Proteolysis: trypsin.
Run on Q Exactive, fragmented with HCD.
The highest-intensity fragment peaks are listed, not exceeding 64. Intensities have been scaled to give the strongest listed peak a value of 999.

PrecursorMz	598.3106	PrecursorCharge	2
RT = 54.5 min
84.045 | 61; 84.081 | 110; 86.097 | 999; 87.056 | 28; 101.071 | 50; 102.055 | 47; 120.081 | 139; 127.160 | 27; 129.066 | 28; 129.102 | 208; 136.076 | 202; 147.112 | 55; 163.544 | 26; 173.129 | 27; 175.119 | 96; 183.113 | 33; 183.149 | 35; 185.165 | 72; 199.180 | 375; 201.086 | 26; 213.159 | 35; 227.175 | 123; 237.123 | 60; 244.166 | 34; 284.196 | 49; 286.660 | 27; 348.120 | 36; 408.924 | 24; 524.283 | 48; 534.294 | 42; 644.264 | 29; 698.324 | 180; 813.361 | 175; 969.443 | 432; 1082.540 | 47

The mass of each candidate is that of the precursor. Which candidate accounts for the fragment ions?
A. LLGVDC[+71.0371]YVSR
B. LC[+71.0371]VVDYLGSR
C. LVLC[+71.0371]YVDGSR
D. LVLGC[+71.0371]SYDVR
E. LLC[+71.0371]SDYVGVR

Answer: A (LLGVDC[+71.0371]YVSR).

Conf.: highly likely
Assignments: 175.119 y1, 524.283 y4, 698.324 y5, 813.361 y6, 969.443 y8, 1082.540 y9, 227.175 b2, 284.196 b3, 199.180 a2, 86.097 imm. L/I, 136.076 imm. Y